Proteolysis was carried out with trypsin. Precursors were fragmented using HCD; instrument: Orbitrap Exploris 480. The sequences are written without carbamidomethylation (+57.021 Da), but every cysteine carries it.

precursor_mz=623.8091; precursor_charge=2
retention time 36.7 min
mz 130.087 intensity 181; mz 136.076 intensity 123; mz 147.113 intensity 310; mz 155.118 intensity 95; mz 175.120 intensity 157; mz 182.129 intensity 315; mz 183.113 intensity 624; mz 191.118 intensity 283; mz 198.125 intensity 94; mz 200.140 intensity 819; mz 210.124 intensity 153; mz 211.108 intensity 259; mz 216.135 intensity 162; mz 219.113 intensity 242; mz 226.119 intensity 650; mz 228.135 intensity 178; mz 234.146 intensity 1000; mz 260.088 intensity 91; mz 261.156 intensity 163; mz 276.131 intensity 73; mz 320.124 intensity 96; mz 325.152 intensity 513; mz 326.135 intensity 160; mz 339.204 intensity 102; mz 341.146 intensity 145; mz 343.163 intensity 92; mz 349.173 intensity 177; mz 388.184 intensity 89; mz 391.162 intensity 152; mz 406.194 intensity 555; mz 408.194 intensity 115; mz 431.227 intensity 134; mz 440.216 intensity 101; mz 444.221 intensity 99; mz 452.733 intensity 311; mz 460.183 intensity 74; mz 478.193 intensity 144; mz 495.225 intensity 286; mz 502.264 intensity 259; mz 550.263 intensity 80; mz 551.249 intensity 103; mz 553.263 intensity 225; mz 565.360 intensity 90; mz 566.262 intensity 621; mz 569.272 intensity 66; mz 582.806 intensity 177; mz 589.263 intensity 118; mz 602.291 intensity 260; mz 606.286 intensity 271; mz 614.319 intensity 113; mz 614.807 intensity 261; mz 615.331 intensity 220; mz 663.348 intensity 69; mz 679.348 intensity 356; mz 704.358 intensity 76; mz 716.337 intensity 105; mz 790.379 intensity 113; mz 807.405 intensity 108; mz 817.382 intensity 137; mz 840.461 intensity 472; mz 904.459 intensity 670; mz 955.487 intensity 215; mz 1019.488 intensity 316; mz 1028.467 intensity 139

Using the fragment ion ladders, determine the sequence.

The 2+ precursor ion, m/z 623.8091, has neutral mass 1245.604 Da.

Stepping through the y ions from the C-terminus, beginning from water plus a proton (19.018):
y1 147.113: +128.095 = K
y2 261.156: +114.043 = N
y3 408.194: +147.038 = M(+15.99)
y4 495.225: +87.031 = S
y5 566.262: +71.037 = A
y6 679.348: +113.086 = L/I
y7 807.405: +128.057 = Q
y8 904.459: +97.054 = P
y9 1019.488: +115.029 = D
What remains between the final y ion and the whole peptide (MH+)? 227.12 = a gap that could be A + R, or L/I + N, or Q + V

b series, read from the N-terminus, beginning at a proton (1.007):
b2 228.135: +227.128 = a gap that could be A + R, or L/I + N, or Q + V
b3 343.163: +115.028 = D
b4 440.216: +97.053 = P

From these steps alone: <gap 227.128>DPQLASM(ox)NK. Each L may be isoleucine.

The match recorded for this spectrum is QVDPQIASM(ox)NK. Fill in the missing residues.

QV accounts for the 227.128 gap (calc. 227.127).
Its calculated mass is 1245.602 Da, and the precursor gives 1245.604.

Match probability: 99%
Assignments: 200.140 = a2+; 904.459 = y8+; 226.119 = internal-PQ; 566.262 = y5+; 325.152 = b3-H2O+; 840.461 = y8-CH4SO+; 679.348 = y6+; 1019.488 = y9+; 452.733 = y8++; 147.113 = y1+; 495.225 = y4+; 614.807 = precursor-H2O++; 211.108 = b2-NH3+; 502.264 = y5-CH4SO+; 955.487 = y9-CH4SO+; 130.087 = y1-NH3+; 228.135 = b2+; 261.156 = y2+; 326.135 = b3-NH3+; 210.124 = b2-H2O+; 391.162 = y3-NH3+; 341.146 = internal-DPQ; 478.193 = y4-NH3+; 431.227 = y4-CH4SO+; 408.194 = y3+; 790.379 = y7-NH3+; 807.405 = y7+; 551.249 = b5-NH3+; 339.204 = internal-PQI; 440.216 = b4+; 444.221 = y8-NH3++; 198.125 = internal-PQ-CO; 343.163 = b3+; 550.263 = b5-H2O+; 663.348 = b6-H2O+